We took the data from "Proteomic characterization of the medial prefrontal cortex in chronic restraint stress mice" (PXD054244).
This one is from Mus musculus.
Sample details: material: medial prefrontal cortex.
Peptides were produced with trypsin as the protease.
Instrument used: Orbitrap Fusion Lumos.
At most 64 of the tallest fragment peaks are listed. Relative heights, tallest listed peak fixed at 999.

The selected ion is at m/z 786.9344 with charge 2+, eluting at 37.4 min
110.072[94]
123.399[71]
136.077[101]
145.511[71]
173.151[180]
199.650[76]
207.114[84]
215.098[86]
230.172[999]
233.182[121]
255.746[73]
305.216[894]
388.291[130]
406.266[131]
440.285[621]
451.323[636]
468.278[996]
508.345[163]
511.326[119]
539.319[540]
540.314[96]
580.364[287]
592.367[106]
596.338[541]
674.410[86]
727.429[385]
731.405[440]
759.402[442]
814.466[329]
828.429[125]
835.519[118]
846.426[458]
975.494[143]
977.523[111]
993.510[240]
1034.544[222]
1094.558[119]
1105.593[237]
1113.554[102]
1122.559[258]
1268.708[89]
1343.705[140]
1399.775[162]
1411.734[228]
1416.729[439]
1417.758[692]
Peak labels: imm(Y) at 136.077, whole tag at 305.216, a1 at 440.285, y1 at 451.323, b1 at 468.278, a2 at 511.326, b2 at 539.319, y2 at 580.364, b3 at 596.338, y3 at 727.429, a4 at 731.405, b4 at 759.402, y4 at 814.466, b5-H2O at 828.429, b5 at 846.426, b6-H2O at 975.494, y5 at 977.523, b6 at 993.510, y6 at 1034.544, a7 at 1094.558, y7 at 1105.593, b7 at 1122.559
Peptide call: [TMTpro]-YAGYSFEK[TMTpro], confident, 99%
Elemental formula: C62[13C]14H111N11[15N]4O20
Backbone bonds with an ion: 7 of 7
Organism: Mus musculus